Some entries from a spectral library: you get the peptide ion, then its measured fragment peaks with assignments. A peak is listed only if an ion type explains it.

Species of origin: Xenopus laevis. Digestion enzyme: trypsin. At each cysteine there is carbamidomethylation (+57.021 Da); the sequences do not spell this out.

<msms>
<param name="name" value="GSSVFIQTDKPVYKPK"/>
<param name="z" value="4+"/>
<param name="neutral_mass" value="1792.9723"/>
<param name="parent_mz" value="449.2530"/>
<peak_mz>84.048 84.084 101.073 117.069 120.081 129.102 136.076 145.059 159.112 187.108 214.083 219.152 226.154 233.167 244.134 244.164 247.149 261.161 292.167 313.150 345.179 360.196 372.262 389.222 430.284 460.215 487.795 535.329 593.350 602.318 723.921 731.455 732.393 859.551 974.563 1057.591 1075.617 1186.672 1203.689 1298.772 1316.783 1445.831 1463.860 1562.914 1631.942</peak_mz>
<h>6 8 6 10 19 24 8 18 28 20 13 11 8 33 7 57 6 14 13 8 5 6 10 8 7 5 5 8 13 16 5 9 17 6 5 7 5 50 56 4 36 12 100 12 19</h>
<ann>"immonium Q-NH3" "immonium K-NH3" "immonium Q" "a2" "immonium F" "y1-H2O" "immonium Y" "b2" "internal SV-CO" "internal SV" "b3-H2O" "internal VF-CO" "y2-H2O" "internal FI-CO" "internal DK" "y2" "internal VF" "internal FI" "internal YK" "b4-H2O" "internal TDK" "internal PVY" "y3" "internal FIQ" "y7^2" "b5-H2O" "y8^2" "y4" "y10-H2O^2" "y10^2" "y12-NH3^2" "y6" "y12^2" "y7" "y8" "y9-H2O" "y9" "y10-NH3" "y10" "y11-H2O" "y11" "y12-H2O" "y12" "y13" "y14-H2O"</ann>
</msms>
Assignment confidence: 0.99

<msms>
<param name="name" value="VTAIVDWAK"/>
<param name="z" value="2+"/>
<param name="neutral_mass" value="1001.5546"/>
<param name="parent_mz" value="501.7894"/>
<peak_mz>84.082 86.097 129.104 130.088 145.097 147.112 157.135 159.092 173.091 173.130 183.116 185.127 200.143 201.126 213.159 218.148 254.150 258.126 272.158 274.122 284.196 286.177 302.118 357.251 373.152 385.244 387.195 399.229 404.234 472.223 519.247 618.327 731.420 802.461 903.493</peak_mz>
<h>8 47 16 11 12 19 17 22 20 62 54 35 12 62 13 51 65 12 19 12 9 17 24 10 22 8 13 22 100 26 32 94 69 91 27</h>
<ann>"immonium K-NH3" "immonium L/I" "y1-H2O" "y1-NH3" "internal TA-CO" "y1" "internal AI-CO" "immonium W" "internal TA" "a2" "b2-H2O" "internal AI" "y2-H2O" "b2" "internal IV" "y2" "b3-H2O" "internal WA" "b3" "internal DW-CO" "internal AIV" "internal TAI" "internal DW" "a4" "internal DWA" "b4" "y3-NH3" "internal AIVD" "y3" "internal VDWA" "y4" "y5" "y6" "y7" "y8"</ann>
</msms>
Assignment confidence: 0.99